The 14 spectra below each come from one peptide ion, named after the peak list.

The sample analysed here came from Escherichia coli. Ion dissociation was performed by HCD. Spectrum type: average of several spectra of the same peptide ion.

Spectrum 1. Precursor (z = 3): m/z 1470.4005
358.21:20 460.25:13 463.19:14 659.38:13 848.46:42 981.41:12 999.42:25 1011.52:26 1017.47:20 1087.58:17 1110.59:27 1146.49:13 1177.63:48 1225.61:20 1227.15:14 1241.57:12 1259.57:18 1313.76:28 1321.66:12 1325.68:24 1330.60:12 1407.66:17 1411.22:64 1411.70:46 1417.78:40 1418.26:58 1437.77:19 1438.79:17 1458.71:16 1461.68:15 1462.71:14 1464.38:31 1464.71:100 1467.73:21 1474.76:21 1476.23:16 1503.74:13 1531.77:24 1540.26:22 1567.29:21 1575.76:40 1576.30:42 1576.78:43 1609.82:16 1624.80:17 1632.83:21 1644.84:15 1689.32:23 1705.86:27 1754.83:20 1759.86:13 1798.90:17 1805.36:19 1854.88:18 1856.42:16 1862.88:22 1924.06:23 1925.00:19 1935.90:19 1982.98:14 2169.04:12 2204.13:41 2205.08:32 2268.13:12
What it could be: {"EFGINHDADFLAMNPNGLVPLLRDDESDLILWESNAIVR": "90%"}
Source protein: Glutathione S-transferase GstB (gstB, P0ACA7)
Location: 35-73
Species: Escherichia coli
Labelled peaks:
y6	659.38
y9	1087.58
y11	1313.76
y14	1644.84
y15	1759.86
y20^2	1177.63
y21^2	1227.15
y25^2	1417.78
y26^2	1474.76
y27^2	1540.26
y28^2	1575.76
y30^2	1705.86
y32^2	1798.90
y33^2	1856.42
y34^2	1925.00
b9	999.42
b10	1146.49
b11	1259.57
b12	1330.60
b13	1461.68
b24^2	1325.68
y27-NH3^2	1531.77
y28-NH3^2	1567.29
y31-NH3^2	1754.83
b9-H2O	981.41
b11-H2O	1241.57
parent-H2O^3	1464.38
parent-NH3^3	1464.71
parent^2	2205.08
y25^2 13C	1418.26

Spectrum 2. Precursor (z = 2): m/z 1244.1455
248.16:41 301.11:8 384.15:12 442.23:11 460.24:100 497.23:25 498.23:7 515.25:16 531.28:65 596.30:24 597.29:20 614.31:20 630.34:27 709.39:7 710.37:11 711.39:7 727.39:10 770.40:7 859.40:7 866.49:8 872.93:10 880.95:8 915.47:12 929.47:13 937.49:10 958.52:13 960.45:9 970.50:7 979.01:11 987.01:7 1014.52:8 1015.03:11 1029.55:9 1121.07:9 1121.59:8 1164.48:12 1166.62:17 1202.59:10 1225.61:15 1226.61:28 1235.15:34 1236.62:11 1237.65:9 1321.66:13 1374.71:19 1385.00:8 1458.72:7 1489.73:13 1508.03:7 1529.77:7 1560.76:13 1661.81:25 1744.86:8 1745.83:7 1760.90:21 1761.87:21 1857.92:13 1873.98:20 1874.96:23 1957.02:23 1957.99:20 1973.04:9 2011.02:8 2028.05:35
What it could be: {"EGNTLVIVTADHAHASQIVAPDTK": "99%"}
Source protein: Alkaline phosphatase (phoA, P00634)
Location: 381-404
Species: Escherichia coli
Labelled peaks:
y2	248.16
y4	460.24
y5	531.28
y6	630.34
y9	958.52
y10	1029.55
y11	1166.62
y12	1237.65
y13	1374.71
y14	1489.73
y15	1560.76
y16	1661.81
y17	1760.90
y17^2	880.95
y18	1873.98
y18^2	937.49
y19	1973.04
y19^2	987.01
b3	301.11
b5	515.25
b6	614.31
b7	727.39
b13	1321.66
b14	1458.72
b15	1529.77
b17	1744.86
b17^2	872.93
b18	1857.92
b18^2	929.47
b19	1957.02
b19^2	979.01
b20	2028.05
b20^2	1014.52
y4-H2O	442.23
b4-H2O	384.15
b5-H2O	497.23
b5-NH3	498.23
b6-H2O	596.30
b6-NH3	597.29
b7-H2O	709.39
b7-NH3	710.37
b19-NH3^2	970.50
b20-NH3	2011.02
parent-H2O^2	1235.15
b7-NH3 13C	711.39
b20^2 13C	1015.03
y18 13C	1874.96

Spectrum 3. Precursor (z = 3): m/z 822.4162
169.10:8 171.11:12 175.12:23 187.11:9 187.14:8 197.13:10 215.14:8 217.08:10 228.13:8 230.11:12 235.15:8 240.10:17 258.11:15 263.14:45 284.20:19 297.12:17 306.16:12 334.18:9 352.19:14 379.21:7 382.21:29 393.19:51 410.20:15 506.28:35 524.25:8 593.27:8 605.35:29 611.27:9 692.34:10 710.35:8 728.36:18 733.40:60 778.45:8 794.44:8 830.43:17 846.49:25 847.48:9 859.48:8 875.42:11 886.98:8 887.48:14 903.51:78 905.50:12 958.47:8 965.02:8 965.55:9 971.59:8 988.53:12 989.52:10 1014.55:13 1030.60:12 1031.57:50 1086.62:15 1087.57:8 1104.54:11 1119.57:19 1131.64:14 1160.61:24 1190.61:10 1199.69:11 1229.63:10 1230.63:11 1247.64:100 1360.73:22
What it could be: {"EQGINSVFTQ(deam)LSEQGIQVLSMR": "98%"}
Source protein: Uncharacterized ABC transporter ATP-binding protein YadG (yadG, P36879)
Location: 265-286
Species: Escherichia coli
Labelled peaks:
y1	175.12
y2	306.16
y3	393.19
y4	506.28
y5	605.35
y6	733.40
y7	846.49
y8	903.51
y9	1031.57
y10	1160.61
y11	1247.64
y12	1360.73
b2	258.11
b7	728.36
b8	875.42
y9-NH3	1014.55
y11-H2O	1229.63
y11-NH3	1230.63
b2-H2O	240.10
b3-H2O	297.12
b4-H2O	410.20
b5-H2O	524.25
b6-H2O	611.27
b7-H2O	710.35
b9-H2O	958.47
a2	230.11
int SV-H2O	169.10
int GI	171.11
int SV	187.11
int SE	217.08
int IN	228.13
int SVF	334.18
y7 13C	847.48

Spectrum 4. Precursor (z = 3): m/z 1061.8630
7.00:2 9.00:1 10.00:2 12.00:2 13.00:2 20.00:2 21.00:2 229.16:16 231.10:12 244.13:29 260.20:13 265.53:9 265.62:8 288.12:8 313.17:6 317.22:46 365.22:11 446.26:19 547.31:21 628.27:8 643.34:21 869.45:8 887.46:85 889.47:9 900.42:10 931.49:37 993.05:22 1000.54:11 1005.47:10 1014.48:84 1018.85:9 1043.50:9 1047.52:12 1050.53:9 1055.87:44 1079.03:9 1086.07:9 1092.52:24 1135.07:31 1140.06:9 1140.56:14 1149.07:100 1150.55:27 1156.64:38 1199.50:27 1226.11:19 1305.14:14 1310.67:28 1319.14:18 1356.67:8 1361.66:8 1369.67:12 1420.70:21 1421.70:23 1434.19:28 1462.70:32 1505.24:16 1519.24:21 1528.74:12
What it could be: {"EFDNSYTRGEPLSFRLDGVIPGWTEGLK": "90%"}
Source protein: FKBP-type peptidyl-prolyl cis-trans isomerase FkpA (fkpA, P45523)
Location: 180-207
Species: Escherichia coli
Labelled peaks:
y2	260.20
y3	317.22
y4	446.26
y5	547.31
y8	887.46
y9	1000.54
y11	1156.64
y18^2	993.05
y20^2	1086.07
y25^3	931.49
y27^3	1018.85
b10	1199.50
b15^2	900.42
b17^2	1014.48
b19^2	1092.52
b20^2	1149.07
b22^2	1226.11
b23^2	1319.14
b24^2	1369.67
b25^2	1434.19
b26^2	1462.70
b27^2	1519.24
y8-H2O	869.45
b17-H2O^2	1005.47
b20-H2O^2	1140.06
b20-NH3^2	1140.56
parent-H2O^3	1055.87
int TE	231.10
int TEG	288.12
int PGWTEG	628.27

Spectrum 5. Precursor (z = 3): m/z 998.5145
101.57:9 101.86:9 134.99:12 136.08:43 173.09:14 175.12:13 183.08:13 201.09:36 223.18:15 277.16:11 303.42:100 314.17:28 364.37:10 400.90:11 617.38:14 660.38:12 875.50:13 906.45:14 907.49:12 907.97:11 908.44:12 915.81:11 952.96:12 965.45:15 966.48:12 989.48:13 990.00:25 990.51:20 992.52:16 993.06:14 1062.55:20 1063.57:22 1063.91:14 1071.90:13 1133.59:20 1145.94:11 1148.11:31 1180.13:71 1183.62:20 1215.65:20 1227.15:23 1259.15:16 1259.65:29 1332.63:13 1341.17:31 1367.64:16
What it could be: {"EALYSAPYDAVILDLTLPGM(ox)DGRDILR": "90%"}
Source protein: Transcriptional regulatory protein QseB (qseB, P52076)
Location: 38-64
Species: Escherichia coli
Labelled peaks:
y1	175.12
y16^2	907.49
y18^2	992.52
y21^2	1180.13
y22^2	1215.65
y23^2	1259.15
b2	201.09
b3	314.17
y16-CH4SO^2	875.50
y21-CH4SO^2	1148.11
y23-CH4SO^2	1227.15
b2-H2O	183.08
a2	173.09
imm(Y)	136.08
y23^2 13C	1259.65

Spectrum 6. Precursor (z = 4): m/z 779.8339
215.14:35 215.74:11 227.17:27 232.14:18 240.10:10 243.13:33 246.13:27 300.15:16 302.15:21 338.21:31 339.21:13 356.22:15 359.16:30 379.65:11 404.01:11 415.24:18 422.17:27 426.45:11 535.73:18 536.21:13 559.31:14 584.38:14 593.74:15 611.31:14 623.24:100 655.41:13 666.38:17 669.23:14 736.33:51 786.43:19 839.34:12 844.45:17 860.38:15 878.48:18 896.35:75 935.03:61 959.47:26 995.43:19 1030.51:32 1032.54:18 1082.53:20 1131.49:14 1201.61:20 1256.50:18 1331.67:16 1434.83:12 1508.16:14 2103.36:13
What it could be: {"ELIADSVEYMVN(deam)AHC(cam)ADAMVC(cam)ISNC(cam)DK": "90%"}
Source protein: Dihydroxy-acid dehydratase (ilvD, P05791)
Location: 98-124
Species: Escherichia coli
Labelled peaks:
y3	422.17
y4	536.21
y5	623.24
y6	736.33
y7	896.35
y8	995.43
b2	243.13
b3	356.22
b3-H2O	338.21
a2	215.14
int IAD	300.15
int AMV	302.15
b3-H2O 13C	339.21

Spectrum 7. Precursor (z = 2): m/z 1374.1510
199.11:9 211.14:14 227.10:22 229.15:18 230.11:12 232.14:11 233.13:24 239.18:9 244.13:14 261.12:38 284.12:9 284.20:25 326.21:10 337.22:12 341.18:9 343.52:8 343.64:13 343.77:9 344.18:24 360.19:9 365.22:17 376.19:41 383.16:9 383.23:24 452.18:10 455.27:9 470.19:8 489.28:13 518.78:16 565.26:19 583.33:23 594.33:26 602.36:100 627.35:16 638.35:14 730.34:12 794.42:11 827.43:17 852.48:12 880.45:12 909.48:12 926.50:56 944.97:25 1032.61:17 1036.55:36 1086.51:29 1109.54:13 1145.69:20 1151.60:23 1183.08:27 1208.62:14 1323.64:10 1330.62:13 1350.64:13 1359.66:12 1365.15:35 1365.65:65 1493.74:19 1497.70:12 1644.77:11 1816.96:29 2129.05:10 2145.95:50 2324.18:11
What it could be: {"E(pyro)AAESLFENLFFSEDRYDLSAVGR": "90%"}
Source protein: DNA-directed RNA polymerase subunit beta (rpoB, P0A8V2)
Location: 379-402
Species: Escherichia coli
Labelled peaks:
y2	232.14
y5	489.28
y6	602.36
y8	880.45
y9	1036.55
y16^2	944.97
y20^2	1183.08
b4	383.16
b5	470.19
b7	730.34
b10	1086.51
b18	2145.95
y12-NH3	1350.64
y13-NH3	1497.70
y14-NH3	1644.77
b5-H2O	452.18
b6-H2O	565.26
parent-H2O^2	1365.15
parent-NH3^2	1365.65

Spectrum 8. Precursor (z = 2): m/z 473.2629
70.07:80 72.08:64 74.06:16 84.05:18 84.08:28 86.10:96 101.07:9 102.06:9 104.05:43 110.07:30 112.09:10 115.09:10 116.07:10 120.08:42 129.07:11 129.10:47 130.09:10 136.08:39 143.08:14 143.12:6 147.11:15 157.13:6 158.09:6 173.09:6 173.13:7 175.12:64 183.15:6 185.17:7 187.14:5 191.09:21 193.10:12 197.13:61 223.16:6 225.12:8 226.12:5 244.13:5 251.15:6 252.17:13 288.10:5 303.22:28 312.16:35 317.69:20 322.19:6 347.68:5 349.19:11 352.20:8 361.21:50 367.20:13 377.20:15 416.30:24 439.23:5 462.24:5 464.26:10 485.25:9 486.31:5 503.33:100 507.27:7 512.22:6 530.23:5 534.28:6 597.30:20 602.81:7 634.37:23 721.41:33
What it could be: {"E(pyro)ISMSIKR": "99%"}
Source protein: Small ribosomal subunit protein uS13 (rpsM, P0A7S9)
Location: 72-79
Species: Escherichia coli
Labelled peaks:
y1	175.12
y2	303.22
y3	416.30
y4	503.33
y4^2	252.17
y5	634.37
y5^2	317.69
y6	721.41
y6^2	361.21
b2	225.12
b3	312.16
b5	530.23
y1-NH3	158.09
y4-NH3	486.31
y6-H2O^2	352.20
b5-H2O	512.22
a1	84.05
a2	197.13
parent-H2O^2	464.26
imm(K-NH3)	84.08
imm(L/I)	86.10
imm(M)	104.05
imm(R-NH3)	112.09

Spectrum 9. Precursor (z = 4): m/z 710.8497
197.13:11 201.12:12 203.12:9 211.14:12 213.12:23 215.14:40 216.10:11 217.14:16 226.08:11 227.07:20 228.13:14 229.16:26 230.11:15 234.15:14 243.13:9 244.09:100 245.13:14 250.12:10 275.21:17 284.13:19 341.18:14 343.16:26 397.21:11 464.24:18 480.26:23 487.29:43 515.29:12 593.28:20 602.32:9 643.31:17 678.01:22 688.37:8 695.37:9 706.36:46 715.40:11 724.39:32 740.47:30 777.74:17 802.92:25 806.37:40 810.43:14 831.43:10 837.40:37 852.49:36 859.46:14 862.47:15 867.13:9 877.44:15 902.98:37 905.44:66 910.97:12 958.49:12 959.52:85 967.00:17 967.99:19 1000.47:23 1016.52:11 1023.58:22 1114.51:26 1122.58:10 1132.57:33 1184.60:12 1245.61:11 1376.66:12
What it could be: {"DQVMSSDTLRSELAANYPFIDPDKK": "90%"}
Labelled peaks:
y2	275.21
y4	487.29
y5	602.32
y6	715.40
y7	862.47
y8	959.52
y8^2	480.26
y9	1122.58
b2	244.09
b3	343.16
b2-H2O	226.08
b2-NH3	227.07
a2	216.10
int PDK	341.18

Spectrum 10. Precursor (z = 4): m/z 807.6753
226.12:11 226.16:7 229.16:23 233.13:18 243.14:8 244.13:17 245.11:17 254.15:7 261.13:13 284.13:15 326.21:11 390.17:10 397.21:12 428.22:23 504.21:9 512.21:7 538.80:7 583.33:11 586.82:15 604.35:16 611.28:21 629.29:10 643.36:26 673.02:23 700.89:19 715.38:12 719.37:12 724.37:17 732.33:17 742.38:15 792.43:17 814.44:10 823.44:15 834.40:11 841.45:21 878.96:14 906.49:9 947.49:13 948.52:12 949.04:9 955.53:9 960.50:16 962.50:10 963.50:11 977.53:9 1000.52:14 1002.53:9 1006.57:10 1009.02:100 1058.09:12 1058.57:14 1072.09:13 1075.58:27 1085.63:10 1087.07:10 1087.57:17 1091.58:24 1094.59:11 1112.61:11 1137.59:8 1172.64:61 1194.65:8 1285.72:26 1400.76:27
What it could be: {"EGGGTQVLVLTGVPYENLDLPKLDDLSTGAR": "99%"}
Source protein: Hydrogenase-2 operon protein HybA (hybA, P0AAJ8)
Location: 255-285
Species: Escherichia coli
Labelled peaks:
y6	604.35
y7	719.37
y8	834.40
y9	947.49
y10	1075.58
y11	1172.64
y11^2	586.82
y12	1285.72
y12^2	643.36
y13	1400.76
y15^2	814.44
y16^2	878.96
y17^2	960.50
y18^2	1009.02
y18^3	673.02
y20^2	1087.07
y21^2	1137.59
b7	629.29
b8	742.38
b9	841.45
b12	1112.61
y18-NH3^2	1000.52
b6-H2O	512.21
b7-H2O	611.28
b8-H2O	724.37
b9-H2O	823.44
b12-H2O	1094.59
b13-NH3	1194.65
int PK	226.16
int PY-CO	233.13
int GVP	254.15
int PY	261.13
int PYE	390.17
int PYEN	504.21
int PYENLD	732.33
y20^2 13C	1087.57

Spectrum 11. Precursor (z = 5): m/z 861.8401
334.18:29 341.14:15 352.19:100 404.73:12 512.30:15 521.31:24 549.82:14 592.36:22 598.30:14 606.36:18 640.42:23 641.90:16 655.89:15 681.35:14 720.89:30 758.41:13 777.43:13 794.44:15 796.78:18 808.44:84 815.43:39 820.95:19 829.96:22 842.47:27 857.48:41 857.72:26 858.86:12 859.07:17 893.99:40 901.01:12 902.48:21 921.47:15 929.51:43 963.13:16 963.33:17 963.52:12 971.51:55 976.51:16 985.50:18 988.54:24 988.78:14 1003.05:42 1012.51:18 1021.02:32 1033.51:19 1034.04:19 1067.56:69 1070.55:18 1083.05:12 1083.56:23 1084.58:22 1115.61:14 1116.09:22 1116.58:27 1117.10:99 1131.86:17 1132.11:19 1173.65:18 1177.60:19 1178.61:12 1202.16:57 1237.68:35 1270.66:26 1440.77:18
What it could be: {"EKPTFLVAN(deam)KTDGLDPDQAVVDFYSLGLGEIYPIAASHGR": "85%"}
Source protein: GTPase Der (der, P0A6P5)
Location: 110-149
Species: Escherichia coli
Labelled peaks:
y6	598.30
y8	808.44
y8^2	404.73
y9	971.51
y10	1084.58
y12	1270.66
y14	1440.77
y14^2	720.89
y15^2	777.43
y16^2	820.95
y17^2	902.48
y19^2	1033.51
y20^2	1083.05
b14^2	758.41
b19^3	681.35
b28^3	1012.51
y10-NH3	1067.56
int PDQ	341.14
y20^2 13C	1083.56

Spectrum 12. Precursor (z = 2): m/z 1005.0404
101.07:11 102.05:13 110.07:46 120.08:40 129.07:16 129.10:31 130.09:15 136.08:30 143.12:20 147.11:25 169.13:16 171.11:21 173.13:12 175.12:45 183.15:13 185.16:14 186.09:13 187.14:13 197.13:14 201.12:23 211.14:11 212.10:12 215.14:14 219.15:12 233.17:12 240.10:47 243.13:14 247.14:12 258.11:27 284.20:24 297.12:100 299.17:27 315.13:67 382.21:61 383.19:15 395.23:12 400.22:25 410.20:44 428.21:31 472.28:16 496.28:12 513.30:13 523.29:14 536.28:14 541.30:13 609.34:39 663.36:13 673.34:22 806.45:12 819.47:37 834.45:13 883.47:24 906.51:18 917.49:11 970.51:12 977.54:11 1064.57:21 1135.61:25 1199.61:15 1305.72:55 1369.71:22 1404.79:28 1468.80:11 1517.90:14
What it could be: {"EQGLLVGLASASPLHM(ox)LEK": "99%"}
Source protein: Hexitol phosphatase B (hxpB, P77247)
Location: 106-124
Species: Escherichia coli
Labelled peaks:
y1	147.11
y4	536.28
y5	673.34
y7	883.47
y8	970.51
y11	1199.61
y13	1369.71
y14	1468.80
b2	258.11
b3	315.13
b4	428.21
b5	541.30
y1-H2O	129.10
y1-NH3	130.09
y4-CH4SO	472.28
y5-CH4SO	609.34
y7-CH4SO	819.47
y8-CH4SO	906.51
y9-CH4SO	977.54
y10-CH4SO	1064.57
y11-CH4SO	1135.61
y13-CH4SO	1305.72
y14-CH4SO	1404.79
b2-H2O	240.10
b3-H2O	297.12
b4-H2O	410.20
b5-H2O	523.29
a1	102.05
a4	400.22
a5	513.30
int GLL	284.20
int QGL	299.17
imm(Q)	101.07
imm(H)	110.07

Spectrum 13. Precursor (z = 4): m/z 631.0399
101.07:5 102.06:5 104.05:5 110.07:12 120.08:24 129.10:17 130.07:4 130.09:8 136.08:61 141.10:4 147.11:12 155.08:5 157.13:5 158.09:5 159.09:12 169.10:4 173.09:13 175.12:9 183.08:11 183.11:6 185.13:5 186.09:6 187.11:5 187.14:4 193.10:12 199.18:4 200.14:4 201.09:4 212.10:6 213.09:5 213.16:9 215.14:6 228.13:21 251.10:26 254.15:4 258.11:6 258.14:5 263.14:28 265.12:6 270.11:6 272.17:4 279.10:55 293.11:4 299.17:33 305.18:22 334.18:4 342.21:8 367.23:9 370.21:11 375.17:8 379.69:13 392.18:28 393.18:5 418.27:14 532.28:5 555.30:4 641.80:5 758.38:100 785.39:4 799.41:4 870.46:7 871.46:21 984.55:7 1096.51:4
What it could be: {"EAGYPN(deam)GFSTTLWSSHNHSTAQK": "90%"}
Source protein: Glutathione-binding protein GsiB (gsiB, P75797)
Location: 340-362
Species: Escherichia coli
Labelled peaks:
y1	147.11
y7	785.39
y10	1096.51
y11^2	641.80
b2	201.09
b3	258.11
y1-H2O	129.10
y1-NH3	130.09
y2-NH3	258.14
b2-H2O	183.08
a1	102.06
a2	173.09
int PN(deam)G	270.11
int GFST	393.18
imm(Q)	101.07
imm(H)	110.07
imm(F)	120.08
imm(Y)	136.08
imm(W)	159.09

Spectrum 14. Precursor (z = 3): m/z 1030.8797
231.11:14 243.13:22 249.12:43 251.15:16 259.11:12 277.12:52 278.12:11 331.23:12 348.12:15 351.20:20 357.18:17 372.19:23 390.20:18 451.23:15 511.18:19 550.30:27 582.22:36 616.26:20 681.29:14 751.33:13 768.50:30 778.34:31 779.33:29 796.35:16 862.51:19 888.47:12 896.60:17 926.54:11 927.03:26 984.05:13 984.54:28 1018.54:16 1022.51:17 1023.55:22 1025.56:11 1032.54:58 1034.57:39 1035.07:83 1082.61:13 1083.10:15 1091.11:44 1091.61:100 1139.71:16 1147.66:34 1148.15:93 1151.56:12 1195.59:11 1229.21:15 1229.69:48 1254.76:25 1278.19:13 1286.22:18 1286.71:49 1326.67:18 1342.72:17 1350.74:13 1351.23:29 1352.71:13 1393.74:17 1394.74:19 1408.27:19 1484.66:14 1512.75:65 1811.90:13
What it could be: {"EFLENYLLTDEGLEAVN(deam)KDKPLGAVALK": "99%"}
Source protein: Maltose/maltodextrin-binding periplasmic protein (malE, P0AEX9)
Location: 304-331
Species: Escherichia coli
Labelled peaks:
y3	331.23
y8	768.50
y9	896.60
y11	1139.71
y12	1254.76
y17^2	862.51
y18^2	927.03
y19^2	984.54
y20^2	1035.07
y21^2	1091.61
y22^2	1148.15
y23^2	1229.69
y24^2	1286.71
y25^2	1351.23
b2	277.12
b3	390.20
b6	796.35
b8	1022.51
y21-H2O^2	1082.61
y21-NH3^2	1083.10
y24-NH3^2	1278.19
y25-NH3^2	1342.72
b2-H2O	259.11
b3-H2O	372.19
b5-NH3	616.26
b6-H2O	778.34
b6-NH3	779.33
a2	249.12
int LE	243.13
int NY	278.12
int LEN	357.18